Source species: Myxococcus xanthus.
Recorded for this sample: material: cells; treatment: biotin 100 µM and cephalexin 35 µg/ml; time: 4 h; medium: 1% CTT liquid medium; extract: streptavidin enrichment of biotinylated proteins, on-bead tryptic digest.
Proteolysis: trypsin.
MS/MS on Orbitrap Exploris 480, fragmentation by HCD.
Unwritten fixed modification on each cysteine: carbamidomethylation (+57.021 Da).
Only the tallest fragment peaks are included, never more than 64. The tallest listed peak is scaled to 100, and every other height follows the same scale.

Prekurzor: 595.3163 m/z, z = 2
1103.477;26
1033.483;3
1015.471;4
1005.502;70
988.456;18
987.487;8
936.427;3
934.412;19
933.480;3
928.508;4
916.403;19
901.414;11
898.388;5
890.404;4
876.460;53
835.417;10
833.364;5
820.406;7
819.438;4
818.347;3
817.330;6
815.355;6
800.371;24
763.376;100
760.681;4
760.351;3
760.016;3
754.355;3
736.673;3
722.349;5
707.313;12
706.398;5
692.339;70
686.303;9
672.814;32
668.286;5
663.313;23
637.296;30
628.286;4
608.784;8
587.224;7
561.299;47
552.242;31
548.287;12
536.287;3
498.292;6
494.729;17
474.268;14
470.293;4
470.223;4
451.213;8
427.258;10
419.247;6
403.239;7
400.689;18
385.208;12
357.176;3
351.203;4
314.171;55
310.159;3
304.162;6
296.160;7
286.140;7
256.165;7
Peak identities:
304.162  y2 +ER
474.268  y4 +AV
561.299  y5 +S
692.339  y6 +M
763.376  y7 +A
876.460  y8 +L
1005.502  y9 +E
314.171  b3 +AIE
427.258  b4 +L
498.292  b5 +A
987.487  y9-H2O
296.160  b3-H2O
Candidate: AIELAMSAVER (99%)
Modified residues: none | Elemental formula: C50H88N14O17S | Monoisotopic mass: 1188.6173 Da | Share of listed intensity explained: 48% | Bonds covered: 7 of 10 | Observed mass: 1188.618 Da